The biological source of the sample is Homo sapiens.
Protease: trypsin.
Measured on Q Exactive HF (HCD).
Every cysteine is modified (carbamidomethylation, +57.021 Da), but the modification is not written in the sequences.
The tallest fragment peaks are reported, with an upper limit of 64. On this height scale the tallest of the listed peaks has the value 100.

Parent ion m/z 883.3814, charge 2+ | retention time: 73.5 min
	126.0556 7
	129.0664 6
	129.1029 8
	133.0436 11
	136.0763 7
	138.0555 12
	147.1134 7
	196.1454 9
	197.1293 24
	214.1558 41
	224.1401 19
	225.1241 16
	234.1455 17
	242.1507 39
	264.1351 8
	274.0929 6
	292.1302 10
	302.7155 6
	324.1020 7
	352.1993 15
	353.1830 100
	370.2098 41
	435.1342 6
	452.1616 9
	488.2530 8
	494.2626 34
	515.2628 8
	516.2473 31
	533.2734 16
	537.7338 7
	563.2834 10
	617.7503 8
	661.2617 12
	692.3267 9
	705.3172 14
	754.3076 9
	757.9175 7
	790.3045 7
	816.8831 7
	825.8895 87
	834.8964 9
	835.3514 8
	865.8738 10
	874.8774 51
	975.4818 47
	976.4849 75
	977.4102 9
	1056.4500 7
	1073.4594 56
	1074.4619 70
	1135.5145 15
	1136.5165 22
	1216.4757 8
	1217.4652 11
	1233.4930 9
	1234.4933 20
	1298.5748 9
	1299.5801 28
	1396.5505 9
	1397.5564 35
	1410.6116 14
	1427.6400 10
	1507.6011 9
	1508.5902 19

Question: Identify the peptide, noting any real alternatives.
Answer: QLQYCPSVES(ph)PYSK
P(correct): 0.99

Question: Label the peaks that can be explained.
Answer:
y1-H2O 129.1029
immonium C(cam) 133.0436
immonium Y 136.0763
y1 147.1134
a2 214.1558
b2-H2O 224.1401
b2-NH3 225.1241
y2 234.1455
b2 242.1507
int(QY-CO) 264.1351
int(QY) 292.1302
int(YC) 324.1020
b3-H2O 352.1993
b3-NH3 353.1830
b3 370.2098
int(QYC) 452.1616
y4 494.2626
b4-H2O 515.2628
b4-NH3 516.2473
b4 533.2734
y5-H3PO4 563.2834
y5 661.2617
y6-H3PO4 692.3267
y6 790.3045
y9-H3PO4 975.4818
y9 1073.4594
y9 13C 1074.4619
y10-H3PO4 1135.5145
y10 1233.4930
y11-H3PO4 1298.5748
y11 1396.5505

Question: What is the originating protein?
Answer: Catenin delta-2 (CTNND2, Q9UQB3), residues 505 to 518.

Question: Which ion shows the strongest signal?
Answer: The ion b3-NH3 gives the peak at m/z 353.1830; it corresponds to the first 3 residues (QLQ), charge 1+ after loss of ammonia.

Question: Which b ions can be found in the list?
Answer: b2, b3 and b4.